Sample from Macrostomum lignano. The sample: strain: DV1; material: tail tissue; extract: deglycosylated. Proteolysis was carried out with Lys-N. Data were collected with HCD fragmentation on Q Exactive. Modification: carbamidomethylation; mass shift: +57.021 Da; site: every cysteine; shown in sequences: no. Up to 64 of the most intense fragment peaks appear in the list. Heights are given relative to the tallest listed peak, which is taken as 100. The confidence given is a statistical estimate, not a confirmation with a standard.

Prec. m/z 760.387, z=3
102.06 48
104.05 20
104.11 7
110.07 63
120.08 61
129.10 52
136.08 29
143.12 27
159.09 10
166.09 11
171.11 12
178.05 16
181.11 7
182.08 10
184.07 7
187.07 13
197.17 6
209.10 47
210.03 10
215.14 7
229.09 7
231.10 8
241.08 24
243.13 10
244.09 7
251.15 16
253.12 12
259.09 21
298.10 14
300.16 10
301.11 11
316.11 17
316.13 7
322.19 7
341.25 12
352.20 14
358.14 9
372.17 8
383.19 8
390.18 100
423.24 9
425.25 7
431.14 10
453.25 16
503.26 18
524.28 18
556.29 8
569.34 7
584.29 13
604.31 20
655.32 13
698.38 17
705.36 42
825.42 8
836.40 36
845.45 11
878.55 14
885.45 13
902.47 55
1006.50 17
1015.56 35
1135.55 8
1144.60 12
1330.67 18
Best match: KVINNEFGIEEGLMTTIHAY
Match probability: 99%
Other possibilities: none
Formula: C102H159N25O32S | Calculated mass: 2278.1304 Da | Bonds covered: 16 of 19 | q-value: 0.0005 | Measured neutral mass: 2278.139 Da | Cleavage: one end was not made by the enzyme | Order not shown by the fragments: K1-I3
Interpreted peaks:
- 182.08: y1
- 253.12: y2
- 390.18: y3
- 503.26: y4
- 604.31: y5
- 705.36: y6
- 836.40: y7
- 1006.50: y9
- 1135.55: y10
- 341.25: b3
- 569.34: b5
- 698.38: b6
- 845.45: b7
- 902.47: b8
- 1015.56: b9
- 1144.60: b10
- 1330.67: b12
- 372.17: y3-H2O
- 885.45: b8-NH3
- 143.12: internal GI-CO
- 171.11: internal GI
- 181.11: internal HA-CO
- 187.07: internal EG
- 209.10: internal HA
- 215.14: internal TI
- 229.09: internal NN
- 231.10: internal EE-CO
- 241.08: internal EE-H2O
- 243.13: internal IE
- 244.09: internal NE
- 251.15: internal IH
- 259.09: internal EE
- 298.10: internal EEG-H2O
- 300.16: internal GIE
- 316.11: internal EEG
- 322.19: internal IHA
- 352.20: internal TIH
- 358.14: internal NNE
- 423.24: internal TIHA
- 453.25: internal TTIH
- 102.06: imm. E
- 104.05: imm. M
- 110.07: imm. H
- 120.08: imm. F
- 136.08: imm. Y